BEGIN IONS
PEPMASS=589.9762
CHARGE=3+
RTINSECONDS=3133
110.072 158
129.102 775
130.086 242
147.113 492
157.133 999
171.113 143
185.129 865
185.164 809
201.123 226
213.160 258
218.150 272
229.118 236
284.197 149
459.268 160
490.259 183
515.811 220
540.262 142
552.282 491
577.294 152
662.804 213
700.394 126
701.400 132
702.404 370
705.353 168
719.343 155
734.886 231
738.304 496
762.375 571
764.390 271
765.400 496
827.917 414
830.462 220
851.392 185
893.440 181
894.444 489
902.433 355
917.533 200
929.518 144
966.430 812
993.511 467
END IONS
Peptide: IGEHDADISKEEILAK
Estimated confidence: 99%
Modified residues: none | Monoisotopic mass: 1766.9050 Da | Error: +1.0 ppm | Intensity explained: 41% | Backbone bonds with an ion: 10 of 15 | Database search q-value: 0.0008 | Protein match: Phosphoribosylaminoimidazole-succinocarboxamide synthase (purC, A0A139LFQ4) | Residues: 163-178 | Neutral mass: 1766.907 Da | Specificity: one end was not made by the enzyme | Residues whose order the peaks leave open: H4-D7, S9-K10
Explained peaks:
147.113 y1+
218.150 y2+
702.404 y6+
917.533 y8+
459.268 y8++
515.811 y9++
734.886 y13++
490.259 y13+++
827.917 y15++
552.282 y15+++
171.113 b2+
738.304 b7+
851.392 b8+
662.804 b12++
719.343 b13++
129.102 y1-H2O+
130.086 y1-NH3+
201.123 y2-NH3+
110.072 immonium H

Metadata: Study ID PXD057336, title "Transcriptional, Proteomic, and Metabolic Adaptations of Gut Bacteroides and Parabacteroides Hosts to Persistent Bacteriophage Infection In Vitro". The digest was prepared with trypsin. The peptide ions were fragmented by HCD; the mass spectrometer was Orbitrap Exploris 480.